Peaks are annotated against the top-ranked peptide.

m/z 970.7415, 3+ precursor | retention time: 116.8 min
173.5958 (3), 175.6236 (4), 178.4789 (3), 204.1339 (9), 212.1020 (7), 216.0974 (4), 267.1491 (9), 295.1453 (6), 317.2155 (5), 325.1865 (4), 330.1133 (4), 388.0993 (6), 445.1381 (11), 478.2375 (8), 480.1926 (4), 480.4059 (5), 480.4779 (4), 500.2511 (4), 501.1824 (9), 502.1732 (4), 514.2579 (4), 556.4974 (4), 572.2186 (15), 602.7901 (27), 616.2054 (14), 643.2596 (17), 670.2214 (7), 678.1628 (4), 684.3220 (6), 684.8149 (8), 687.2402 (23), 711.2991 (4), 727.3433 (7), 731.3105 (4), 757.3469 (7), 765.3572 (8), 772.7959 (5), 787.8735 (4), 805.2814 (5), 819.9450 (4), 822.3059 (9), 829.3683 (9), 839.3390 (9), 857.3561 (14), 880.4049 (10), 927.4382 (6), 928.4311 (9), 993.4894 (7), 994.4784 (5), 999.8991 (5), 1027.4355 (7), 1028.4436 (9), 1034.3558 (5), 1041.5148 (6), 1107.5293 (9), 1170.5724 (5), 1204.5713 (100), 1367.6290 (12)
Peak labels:
ion	m/z
y2+	204.1339
y3+	317.2155
y4+	478.2375
y7+	880.4049
y8+	993.4894
y9+	1107.5293
y10+	1204.5713
y10++	602.7901
y11+	1367.6290
y11++	684.3220
y18++	1027.4355
b2+	295.1453
b7+	857.3561
b7-H2O+	839.3390
a2+	267.1491
internal PN	212.1020
internal SQ	216.0974
internal PNL	325.1865
internal PC(cm)A	330.1133
internal PC(cm)AD	445.1381
internal PC(cm)ADGN	616.2054
internal PNLC(cm)QL	727.3433
Peptide call: FFSQSC(cm)VPC(cm)ADGNAYPNLC(cm)QLC(cm)IGK (90%)
Modifications: carboxymethylation on C6, carboxymethylation on C9, carboxymethylation on C19 and carboxymethylation on C22
Formula: C124H184N30O43S4
Calculated mass: 2909.2016 Da
Error: +0.4 ppm
Matched intensity: 55%
Bond coverage: 10 of 24
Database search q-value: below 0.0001
Measured neutral mass: 2909.203 Da
Stretches of unproven order: S3-V7, P8-A14, C19-L21, G24-K25

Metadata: This one is from Sus scrofa. Sample conditions: material: vocal fold; treatment: native (not decellularized). Proteins were proteolysed with trypsin. Instrument of acquisition: Orbitrap Fusion.